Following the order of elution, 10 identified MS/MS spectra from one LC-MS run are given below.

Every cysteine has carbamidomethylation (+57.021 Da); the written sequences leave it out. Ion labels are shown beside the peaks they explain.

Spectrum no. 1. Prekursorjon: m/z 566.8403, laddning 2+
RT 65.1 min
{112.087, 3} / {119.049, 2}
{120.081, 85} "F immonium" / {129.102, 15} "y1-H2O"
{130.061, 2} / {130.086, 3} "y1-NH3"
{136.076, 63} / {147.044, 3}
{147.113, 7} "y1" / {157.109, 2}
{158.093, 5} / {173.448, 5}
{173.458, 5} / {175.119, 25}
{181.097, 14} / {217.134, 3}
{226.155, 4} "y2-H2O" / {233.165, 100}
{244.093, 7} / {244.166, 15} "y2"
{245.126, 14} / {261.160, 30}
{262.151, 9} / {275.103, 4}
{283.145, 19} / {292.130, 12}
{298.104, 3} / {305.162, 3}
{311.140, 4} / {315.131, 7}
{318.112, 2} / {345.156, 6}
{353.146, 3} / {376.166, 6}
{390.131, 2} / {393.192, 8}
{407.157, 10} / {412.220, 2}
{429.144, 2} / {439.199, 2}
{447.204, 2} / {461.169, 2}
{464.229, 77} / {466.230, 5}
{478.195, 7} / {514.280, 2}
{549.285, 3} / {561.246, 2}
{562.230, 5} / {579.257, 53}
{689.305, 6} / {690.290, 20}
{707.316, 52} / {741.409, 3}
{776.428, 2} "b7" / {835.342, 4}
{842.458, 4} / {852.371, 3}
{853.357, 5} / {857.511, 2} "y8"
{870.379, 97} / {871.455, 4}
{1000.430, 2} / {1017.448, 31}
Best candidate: KFALTNTIPK
Confidence in the match: fairly confident, 90%
Next best: none close
Chemical formula: C53H89N13O14 | Error: +0.8 ppm | Stretches of unproven order: K1-F2, A3-T7
Likely co-fragmented peptide: IFYQDAMSR/2 at m/z 565.77, with y1 175.119, b2 261.160, y2 262.151, y3 393.192, y4 464.229, y5 579.257, y6 707.316, y7 870.379, y8 1017.448

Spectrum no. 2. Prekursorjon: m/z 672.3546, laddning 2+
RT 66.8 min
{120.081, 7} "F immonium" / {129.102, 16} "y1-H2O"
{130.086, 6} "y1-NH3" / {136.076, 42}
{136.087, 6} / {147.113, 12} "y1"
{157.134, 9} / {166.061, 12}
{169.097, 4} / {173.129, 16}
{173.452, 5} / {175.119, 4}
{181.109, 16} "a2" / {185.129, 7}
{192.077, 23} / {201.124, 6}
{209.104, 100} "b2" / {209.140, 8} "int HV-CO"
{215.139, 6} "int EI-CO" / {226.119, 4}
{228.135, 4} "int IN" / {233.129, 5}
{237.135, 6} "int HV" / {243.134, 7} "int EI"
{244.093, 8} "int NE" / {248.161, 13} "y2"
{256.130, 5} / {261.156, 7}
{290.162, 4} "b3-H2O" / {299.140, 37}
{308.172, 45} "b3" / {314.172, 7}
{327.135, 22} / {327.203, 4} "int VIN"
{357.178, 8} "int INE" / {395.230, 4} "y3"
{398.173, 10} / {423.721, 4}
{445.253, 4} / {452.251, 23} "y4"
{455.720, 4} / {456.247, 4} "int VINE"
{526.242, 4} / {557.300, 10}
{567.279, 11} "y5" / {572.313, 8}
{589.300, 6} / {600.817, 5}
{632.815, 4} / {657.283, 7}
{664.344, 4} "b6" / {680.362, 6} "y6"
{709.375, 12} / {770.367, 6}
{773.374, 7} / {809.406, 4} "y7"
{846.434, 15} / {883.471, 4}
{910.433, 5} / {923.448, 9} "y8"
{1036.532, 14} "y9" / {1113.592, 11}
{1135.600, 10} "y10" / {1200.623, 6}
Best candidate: AHVINEIDGFTK
Confidence in the match: confident, 99%
Next best: none close
Chemical formula: C60H94N16O19 | Error: +4.9 ppm | Stretches of unproven order: A1-H2

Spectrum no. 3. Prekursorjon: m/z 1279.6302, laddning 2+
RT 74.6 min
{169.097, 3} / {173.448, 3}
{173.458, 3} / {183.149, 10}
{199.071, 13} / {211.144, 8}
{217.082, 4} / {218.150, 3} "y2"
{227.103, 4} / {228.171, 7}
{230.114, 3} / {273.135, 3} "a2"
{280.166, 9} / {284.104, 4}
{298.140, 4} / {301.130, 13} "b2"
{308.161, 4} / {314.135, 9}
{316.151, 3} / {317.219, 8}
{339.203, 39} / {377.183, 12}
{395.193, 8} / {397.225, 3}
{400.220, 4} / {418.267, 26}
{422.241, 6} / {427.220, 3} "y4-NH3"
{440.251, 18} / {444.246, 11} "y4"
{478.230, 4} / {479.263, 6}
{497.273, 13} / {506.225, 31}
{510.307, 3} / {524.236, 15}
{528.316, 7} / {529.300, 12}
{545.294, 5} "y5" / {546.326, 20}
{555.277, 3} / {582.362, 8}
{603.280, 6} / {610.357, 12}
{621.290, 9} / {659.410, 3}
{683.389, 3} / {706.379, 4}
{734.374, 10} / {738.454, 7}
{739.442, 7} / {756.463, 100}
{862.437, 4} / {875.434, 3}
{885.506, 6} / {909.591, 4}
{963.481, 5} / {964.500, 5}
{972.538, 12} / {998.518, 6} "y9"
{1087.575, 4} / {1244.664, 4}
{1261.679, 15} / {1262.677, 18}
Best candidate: YHPIWLNTHFNHPQEVTPEAK
Confidence in the match: fairly confident, 90%
Next best: none close
Chemical formula: C119H168N32O32 | Error: -1.7 ppm | Stretches of unproven order: Y1-H2, P3-H12, P13-V16, P18-E19, A20-K21

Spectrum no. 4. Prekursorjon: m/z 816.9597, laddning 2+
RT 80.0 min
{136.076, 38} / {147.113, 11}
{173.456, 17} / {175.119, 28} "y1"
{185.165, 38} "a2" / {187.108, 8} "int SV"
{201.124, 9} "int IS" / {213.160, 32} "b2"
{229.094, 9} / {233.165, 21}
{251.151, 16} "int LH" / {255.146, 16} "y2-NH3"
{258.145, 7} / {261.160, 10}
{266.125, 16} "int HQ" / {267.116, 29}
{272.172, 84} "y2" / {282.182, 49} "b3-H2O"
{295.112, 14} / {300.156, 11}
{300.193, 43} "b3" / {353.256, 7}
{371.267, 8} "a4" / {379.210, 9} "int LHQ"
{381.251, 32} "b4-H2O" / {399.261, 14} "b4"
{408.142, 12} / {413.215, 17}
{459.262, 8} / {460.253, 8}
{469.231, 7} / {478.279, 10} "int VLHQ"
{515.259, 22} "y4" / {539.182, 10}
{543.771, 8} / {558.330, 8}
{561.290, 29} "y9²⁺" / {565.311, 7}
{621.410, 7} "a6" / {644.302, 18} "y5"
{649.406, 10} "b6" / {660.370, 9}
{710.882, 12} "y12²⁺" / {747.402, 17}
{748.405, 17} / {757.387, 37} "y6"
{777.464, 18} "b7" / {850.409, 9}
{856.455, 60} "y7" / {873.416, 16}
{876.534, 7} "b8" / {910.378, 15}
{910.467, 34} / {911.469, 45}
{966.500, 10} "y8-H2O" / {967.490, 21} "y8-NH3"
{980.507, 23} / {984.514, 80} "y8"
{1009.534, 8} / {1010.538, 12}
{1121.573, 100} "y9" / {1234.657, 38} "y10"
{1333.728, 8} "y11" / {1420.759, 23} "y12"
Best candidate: VISVLHQVIENEPR
Confidence in the match: confident, 99%
Next best: none close
Chemical formula: C72H121N21O22 | Error: +3.3 ppm | Stretches of unproven order: V1-I2, N11-E12
Likely co-fragmented peptide: YDNNNVYSSLGLDR/2 at m/z 815.38, with y4 460.253, y6 660.370, y7 747.402, y8 910.467, y9 1009.534

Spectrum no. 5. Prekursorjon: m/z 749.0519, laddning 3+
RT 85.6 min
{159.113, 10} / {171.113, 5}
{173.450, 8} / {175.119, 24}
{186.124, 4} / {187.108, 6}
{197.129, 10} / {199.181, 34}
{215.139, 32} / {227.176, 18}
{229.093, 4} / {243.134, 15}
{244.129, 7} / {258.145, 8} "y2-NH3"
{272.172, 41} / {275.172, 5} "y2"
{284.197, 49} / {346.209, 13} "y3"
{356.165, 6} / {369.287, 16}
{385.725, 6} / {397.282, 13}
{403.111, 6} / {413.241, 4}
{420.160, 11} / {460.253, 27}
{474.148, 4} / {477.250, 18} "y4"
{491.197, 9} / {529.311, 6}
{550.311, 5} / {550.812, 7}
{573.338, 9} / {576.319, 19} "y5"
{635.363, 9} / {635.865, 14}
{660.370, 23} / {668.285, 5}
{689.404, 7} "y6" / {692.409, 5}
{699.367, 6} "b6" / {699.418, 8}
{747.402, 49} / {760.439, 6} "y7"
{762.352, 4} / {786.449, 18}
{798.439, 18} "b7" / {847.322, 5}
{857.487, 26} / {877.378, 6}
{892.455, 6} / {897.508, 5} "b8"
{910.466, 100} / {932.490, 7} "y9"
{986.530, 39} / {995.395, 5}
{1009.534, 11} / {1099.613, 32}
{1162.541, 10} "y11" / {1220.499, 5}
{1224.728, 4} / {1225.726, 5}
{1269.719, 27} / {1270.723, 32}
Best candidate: LDKLDNVVSVDDGDAIVMAQK
Confidence in the match: fairly confident, 90%
Next best: none close
Chemical formula: C95H161N25O35S | Error: +1.4 ppm | Stretches of unproven order: L1-N6, S9-V10, G13-D14, Q20-K21
Likely co-fragmented peptide: IIGLLEASGIKEPR/2 at m/z 748.45, with y1 175.119, b2 227.176, y2 272.172, b3 284.197, b4 397.282, y4 529.311, y6 699.418, y7 786.449, y8 857.487, y9 986.530, y10 1099.613, b12 1224.728, y12 1269.719

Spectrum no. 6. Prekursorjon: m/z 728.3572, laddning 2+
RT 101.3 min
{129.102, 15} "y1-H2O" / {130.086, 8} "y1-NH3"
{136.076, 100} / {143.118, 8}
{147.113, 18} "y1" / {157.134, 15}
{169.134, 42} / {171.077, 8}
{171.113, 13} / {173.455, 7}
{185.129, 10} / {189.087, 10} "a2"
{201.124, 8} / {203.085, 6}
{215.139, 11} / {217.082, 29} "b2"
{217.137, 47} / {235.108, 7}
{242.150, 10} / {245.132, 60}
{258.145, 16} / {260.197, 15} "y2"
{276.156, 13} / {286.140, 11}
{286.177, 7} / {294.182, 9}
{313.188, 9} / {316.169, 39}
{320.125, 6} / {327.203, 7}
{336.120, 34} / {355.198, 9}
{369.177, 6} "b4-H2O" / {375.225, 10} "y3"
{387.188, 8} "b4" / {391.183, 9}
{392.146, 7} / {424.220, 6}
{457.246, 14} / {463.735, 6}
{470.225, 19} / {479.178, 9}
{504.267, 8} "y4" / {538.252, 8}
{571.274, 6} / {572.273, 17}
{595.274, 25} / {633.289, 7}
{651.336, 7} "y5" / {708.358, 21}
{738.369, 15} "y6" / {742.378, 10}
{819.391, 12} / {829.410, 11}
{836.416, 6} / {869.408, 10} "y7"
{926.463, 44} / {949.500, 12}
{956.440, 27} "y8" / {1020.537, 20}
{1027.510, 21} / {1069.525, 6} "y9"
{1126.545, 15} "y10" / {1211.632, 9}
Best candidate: TDLGLSMSFEDLK
Confidence in the match: confident, 99%
Next best: none close
Chemical formula: C63H102N14O23S | Error: +2.4 ppm | Stretches of unproven order: T1-D2
Likely co-fragmented peptide: LMAITPSGIDYFK/2 at m/z 728.38, with b2 245.132, y2 294.182, b3 316.169, y3 457.246, y4 572.273, y6 742.378, y7 829.410, y8 926.463, y9 1027.510, y11 1211.632

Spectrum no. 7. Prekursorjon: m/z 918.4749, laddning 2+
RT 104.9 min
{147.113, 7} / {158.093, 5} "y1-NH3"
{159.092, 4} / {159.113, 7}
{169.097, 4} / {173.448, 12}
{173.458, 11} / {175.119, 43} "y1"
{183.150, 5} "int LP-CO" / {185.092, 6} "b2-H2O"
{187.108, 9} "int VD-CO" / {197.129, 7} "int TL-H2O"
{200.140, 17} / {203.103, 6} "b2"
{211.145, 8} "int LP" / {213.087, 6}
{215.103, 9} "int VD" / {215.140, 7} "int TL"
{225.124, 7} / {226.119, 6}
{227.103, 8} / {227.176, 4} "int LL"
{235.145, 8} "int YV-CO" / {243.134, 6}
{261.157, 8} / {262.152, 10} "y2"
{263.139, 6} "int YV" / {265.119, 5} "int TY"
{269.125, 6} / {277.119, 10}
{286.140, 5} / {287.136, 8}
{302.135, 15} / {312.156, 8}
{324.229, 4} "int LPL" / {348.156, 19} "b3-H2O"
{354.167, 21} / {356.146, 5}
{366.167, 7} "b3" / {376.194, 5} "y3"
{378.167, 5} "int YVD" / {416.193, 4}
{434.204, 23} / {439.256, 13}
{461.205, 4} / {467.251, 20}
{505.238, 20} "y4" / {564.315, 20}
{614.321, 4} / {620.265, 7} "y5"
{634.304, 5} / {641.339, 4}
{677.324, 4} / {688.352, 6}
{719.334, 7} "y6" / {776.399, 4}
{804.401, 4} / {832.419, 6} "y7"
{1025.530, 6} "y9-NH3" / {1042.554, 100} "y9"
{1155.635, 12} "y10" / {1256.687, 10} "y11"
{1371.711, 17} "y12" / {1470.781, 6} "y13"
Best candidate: TTYVDTLPLLVDENSR
Confidence in the match: confident, 99%
Next best: none close
Chemical formula: C80H130N20O29 | Error: +2.2 ppm | Stretches of unproven order: P8-L9

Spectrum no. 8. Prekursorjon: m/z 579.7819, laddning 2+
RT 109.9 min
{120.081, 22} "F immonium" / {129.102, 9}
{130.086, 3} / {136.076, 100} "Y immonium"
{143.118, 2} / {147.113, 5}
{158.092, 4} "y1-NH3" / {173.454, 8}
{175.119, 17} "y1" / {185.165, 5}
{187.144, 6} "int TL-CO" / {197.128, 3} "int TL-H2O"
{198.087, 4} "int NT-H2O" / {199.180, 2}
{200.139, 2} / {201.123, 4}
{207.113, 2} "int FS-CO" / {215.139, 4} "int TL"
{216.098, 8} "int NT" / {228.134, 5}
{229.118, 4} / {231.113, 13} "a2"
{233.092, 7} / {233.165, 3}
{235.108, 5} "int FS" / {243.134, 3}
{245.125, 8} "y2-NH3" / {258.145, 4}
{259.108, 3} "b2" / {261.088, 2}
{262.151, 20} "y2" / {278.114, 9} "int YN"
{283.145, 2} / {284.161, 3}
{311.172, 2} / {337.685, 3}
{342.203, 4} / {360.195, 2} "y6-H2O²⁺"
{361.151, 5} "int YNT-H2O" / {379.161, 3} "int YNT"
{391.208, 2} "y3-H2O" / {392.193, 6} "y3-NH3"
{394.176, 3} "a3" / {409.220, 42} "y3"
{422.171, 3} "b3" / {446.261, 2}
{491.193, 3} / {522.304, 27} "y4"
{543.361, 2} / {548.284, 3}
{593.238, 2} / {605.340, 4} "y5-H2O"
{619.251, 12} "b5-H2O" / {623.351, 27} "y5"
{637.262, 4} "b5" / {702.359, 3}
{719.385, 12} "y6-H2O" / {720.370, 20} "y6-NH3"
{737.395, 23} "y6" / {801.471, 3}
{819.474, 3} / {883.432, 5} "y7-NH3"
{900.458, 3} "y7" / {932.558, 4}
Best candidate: (pyro)-QFYNTLFSR
Confidence in the match: confident, 99%
Next best: none close
Chemical formula: C55H75N13O15 | Error: -1.1 ppm | Stretches of unproven order: Q1-F2

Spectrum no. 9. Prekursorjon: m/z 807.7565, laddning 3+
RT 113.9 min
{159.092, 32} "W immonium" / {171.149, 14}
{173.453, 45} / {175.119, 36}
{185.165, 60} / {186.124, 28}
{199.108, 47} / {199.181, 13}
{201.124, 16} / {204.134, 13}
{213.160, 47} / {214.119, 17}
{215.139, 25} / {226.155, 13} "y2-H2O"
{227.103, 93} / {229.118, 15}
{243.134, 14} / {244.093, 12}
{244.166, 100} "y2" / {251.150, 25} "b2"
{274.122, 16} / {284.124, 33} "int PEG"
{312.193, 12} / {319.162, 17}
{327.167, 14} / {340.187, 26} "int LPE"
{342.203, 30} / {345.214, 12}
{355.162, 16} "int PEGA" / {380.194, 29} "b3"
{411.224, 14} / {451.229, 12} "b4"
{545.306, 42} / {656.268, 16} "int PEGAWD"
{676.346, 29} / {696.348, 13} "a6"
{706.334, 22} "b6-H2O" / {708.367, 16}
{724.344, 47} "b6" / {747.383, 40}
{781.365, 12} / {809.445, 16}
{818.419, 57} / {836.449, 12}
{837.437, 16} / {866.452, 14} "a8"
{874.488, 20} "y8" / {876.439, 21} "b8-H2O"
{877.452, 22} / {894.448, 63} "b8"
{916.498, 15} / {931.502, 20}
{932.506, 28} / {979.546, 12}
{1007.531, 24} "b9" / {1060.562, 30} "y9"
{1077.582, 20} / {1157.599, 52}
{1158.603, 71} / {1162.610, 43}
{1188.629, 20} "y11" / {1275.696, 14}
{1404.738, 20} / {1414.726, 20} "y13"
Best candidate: IHEASWIGLPEGAWDTITTVPK
Confidence in the match: confident, 99%
Next best: none close
Chemical formula: C112H169N27O33 | Error: +4.2 ppm | Stretches of unproven order: I1-H2, S5-W6, I7-G8, P10-E11, G12-A13, D15-V20, P21-K22

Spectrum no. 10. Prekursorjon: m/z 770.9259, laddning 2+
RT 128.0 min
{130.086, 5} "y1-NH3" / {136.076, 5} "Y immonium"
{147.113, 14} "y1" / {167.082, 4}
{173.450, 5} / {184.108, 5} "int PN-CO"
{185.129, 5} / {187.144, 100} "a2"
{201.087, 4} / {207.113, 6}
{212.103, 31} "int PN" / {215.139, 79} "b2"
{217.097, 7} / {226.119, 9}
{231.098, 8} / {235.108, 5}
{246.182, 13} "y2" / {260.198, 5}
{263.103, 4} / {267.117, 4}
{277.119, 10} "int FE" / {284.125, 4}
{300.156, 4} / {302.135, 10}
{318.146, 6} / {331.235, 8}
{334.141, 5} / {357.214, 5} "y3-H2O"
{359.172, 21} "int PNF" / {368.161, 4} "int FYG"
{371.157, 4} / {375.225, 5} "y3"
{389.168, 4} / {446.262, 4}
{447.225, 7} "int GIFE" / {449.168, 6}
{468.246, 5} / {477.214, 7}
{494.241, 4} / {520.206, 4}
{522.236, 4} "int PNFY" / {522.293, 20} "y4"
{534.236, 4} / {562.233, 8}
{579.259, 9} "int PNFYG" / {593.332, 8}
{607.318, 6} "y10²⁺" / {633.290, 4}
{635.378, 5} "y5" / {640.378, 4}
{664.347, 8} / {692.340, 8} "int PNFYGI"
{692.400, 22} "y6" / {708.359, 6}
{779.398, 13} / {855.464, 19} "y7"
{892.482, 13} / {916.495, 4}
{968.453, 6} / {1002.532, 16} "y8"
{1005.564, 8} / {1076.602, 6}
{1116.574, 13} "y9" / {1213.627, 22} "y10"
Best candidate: TLLPNFYGIFEVK
Confidence in the match: confident, 99%
Next best: none close
Chemical formula: C76H113N15O19 | Error: +2.3 ppm | Stretches of unproven order: T1-L2

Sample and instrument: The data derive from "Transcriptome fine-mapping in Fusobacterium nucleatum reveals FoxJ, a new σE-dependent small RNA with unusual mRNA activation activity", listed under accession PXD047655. Sample species: Fusobacterium nucleatum subsp. nucleatum ATCC 23726. Cleavage enzyme: trypsin. Fragmentation was carried out by HCD, with Orbitrap Fusion as the instrument.